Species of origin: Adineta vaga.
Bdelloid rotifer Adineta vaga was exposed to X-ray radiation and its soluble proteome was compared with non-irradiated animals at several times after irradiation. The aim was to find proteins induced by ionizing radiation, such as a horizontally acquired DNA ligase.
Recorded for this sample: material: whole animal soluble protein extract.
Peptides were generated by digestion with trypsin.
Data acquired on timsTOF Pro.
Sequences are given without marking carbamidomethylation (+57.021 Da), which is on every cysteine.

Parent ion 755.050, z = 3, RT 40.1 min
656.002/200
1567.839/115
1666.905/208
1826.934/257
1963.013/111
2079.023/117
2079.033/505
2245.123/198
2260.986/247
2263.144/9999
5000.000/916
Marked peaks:
  1567.839 y13
  1666.905 y14 +V
  1826.934 y15 +C
  2079.023 y17 +DH
  2263.144 precursor
Suggested sequence: ALDHCVEQQYRPNAPIPVR, unlikely, 30%; alternatively ALDHCVEQQYRPNAPLPVR, unlikely, 30%
The I/L forms fit the peaks equally well.